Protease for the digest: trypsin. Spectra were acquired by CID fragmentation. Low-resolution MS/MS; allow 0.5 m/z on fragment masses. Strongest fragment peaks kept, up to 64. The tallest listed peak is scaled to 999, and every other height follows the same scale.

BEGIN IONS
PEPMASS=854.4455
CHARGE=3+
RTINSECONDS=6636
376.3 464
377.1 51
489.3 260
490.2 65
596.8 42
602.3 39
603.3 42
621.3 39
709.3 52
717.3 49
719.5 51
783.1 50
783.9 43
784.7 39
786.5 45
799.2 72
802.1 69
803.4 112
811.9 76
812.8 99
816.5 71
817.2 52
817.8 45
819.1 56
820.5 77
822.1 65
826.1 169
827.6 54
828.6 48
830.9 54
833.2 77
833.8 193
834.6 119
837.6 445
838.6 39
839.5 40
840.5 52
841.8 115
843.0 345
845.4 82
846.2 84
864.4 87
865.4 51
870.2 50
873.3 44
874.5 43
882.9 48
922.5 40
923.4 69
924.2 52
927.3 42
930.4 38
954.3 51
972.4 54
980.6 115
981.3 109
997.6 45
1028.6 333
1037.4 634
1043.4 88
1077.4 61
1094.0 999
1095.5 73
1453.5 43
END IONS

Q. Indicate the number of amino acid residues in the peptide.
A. Residue count: 17.

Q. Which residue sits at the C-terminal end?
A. Lysine, K.

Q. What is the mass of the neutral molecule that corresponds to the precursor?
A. It comes to 2560.315 Da, via (m/z − 1.00728) × 3.

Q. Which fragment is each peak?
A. 376.3 [y1], 377.1 [y1 iso1], 489.3 [y2], 490.2 [y2 iso1], 596.8 [b8^2], 717.3 [y4], 864.4 [y5], 865.4 [y5 iso1], 980.6 [y14^2 or b14^2], 1037.4 [b15^2], 1077.4 [b7], 1094.0 [b16^2]

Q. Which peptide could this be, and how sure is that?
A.
1) (tmt)-MIQTNFIDMENMFDLLK(tmt) - 0.99